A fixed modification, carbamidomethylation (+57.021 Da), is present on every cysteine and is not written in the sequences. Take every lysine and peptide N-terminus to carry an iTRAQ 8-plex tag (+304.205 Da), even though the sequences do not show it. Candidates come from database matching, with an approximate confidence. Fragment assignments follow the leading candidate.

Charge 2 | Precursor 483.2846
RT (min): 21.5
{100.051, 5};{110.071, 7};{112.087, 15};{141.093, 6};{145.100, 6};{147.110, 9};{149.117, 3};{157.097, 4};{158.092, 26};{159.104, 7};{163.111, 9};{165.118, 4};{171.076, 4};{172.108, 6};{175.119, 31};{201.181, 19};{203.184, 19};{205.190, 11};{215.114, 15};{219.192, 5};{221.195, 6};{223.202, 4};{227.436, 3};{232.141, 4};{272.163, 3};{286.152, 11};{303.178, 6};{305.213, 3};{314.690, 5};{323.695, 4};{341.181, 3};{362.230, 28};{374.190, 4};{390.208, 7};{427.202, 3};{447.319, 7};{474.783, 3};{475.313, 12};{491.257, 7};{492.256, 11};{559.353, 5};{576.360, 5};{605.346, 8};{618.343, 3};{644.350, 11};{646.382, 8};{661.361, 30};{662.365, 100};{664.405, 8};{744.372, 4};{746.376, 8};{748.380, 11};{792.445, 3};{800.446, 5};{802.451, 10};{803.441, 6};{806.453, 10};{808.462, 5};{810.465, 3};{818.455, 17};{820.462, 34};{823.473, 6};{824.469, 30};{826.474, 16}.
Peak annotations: 175.119 is y1; 362.230 is b1; 158.092 is y1-17; 112.087 is imm. R-17; 215.114 is y2-17; 475.313 is b2; 286.152 is y3-17; 447.319 is a2; 491.257 is y5; 390.208 is y4; 303.178 is y3; 576.360 is b3; 232.141 is y2; 305.213 is tag ion; 474.783 is p-17^2
Call: GLTSAGR
Confidence in the match: 99%
Modified residues: only the fixed ones
Calculated mass: 964.5608 Da
Error: -6.4 ppm
Explained intensity: 26%
Backbone bonds with an ion: 6 of 6
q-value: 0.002
Order not fixed by the main ion series: none

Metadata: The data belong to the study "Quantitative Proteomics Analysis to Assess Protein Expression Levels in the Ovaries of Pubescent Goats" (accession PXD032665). The sample originates from Capra hircus. Conditions of this sample: strain: Anhui white goat; material: ovary; itraq mix: prepubertal and pubertal ovaries. Cleaved with trypsin. Instrument used: Q Exactive HF.